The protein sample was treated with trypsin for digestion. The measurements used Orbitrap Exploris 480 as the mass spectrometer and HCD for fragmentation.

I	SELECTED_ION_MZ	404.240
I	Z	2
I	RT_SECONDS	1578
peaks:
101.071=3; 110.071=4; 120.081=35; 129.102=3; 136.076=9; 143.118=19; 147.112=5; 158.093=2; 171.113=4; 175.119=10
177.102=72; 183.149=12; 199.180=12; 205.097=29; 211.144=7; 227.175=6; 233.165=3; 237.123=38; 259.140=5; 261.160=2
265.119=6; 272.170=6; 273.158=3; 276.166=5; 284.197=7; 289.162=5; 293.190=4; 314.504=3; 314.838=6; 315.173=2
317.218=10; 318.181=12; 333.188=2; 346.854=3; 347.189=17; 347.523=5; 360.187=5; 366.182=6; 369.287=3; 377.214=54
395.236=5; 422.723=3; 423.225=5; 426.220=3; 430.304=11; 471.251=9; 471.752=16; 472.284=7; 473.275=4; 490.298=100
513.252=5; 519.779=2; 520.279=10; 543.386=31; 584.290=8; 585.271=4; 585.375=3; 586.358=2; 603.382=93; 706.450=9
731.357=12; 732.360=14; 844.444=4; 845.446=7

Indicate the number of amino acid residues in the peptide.
7 amino acid residues.

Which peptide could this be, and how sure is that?
GFLLTTR
Match probability: 0.99

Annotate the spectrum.
175.119	y1
276.166	y2
377.214	y3
490.298	y4
603.382	y5
205.097	b2
318.181	b3
158.093	y1-NH3
259.140	y2-NH3
360.187	y3-NH3
472.284	y4-H2O
473.275	y4-NH3
585.375	y5-H2O
586.358	y5-NH3
293.190	y5-H2O++
177.102	a2
395.236	precursor-H2O++
199.180	LL-CO internal
227.175	LL internal
233.165	FL-CO internal
261.160	FL internal
120.081	Imm-F

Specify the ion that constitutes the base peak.
Peak m/z 490.298 -> y4: the last 4 residues (LTTR), charge 1+.